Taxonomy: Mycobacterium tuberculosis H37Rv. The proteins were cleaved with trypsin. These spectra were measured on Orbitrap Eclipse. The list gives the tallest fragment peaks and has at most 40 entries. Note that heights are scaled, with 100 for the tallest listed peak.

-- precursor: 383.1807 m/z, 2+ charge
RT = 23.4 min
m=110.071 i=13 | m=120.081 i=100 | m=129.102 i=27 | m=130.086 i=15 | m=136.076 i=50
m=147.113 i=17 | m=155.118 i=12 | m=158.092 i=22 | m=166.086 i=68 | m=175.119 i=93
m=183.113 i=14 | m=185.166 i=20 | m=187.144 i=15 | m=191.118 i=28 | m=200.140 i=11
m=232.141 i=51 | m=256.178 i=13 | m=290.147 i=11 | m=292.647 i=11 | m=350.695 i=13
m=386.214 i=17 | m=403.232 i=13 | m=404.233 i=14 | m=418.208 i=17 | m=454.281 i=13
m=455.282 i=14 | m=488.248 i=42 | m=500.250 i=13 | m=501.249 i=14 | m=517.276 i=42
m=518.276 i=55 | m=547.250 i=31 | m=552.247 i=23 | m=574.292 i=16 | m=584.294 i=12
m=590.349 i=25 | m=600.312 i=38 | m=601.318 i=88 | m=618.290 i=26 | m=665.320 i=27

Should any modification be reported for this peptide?
Nope.

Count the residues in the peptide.
Residues: 7.

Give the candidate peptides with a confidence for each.
FAEADGR
Assignment confidence: 99%

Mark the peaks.
175.119	y1
232.141	y2
418.208	y4
547.250	y5
618.290	y6
158.092	y1-NH3
191.118	a2
120.081	immonium F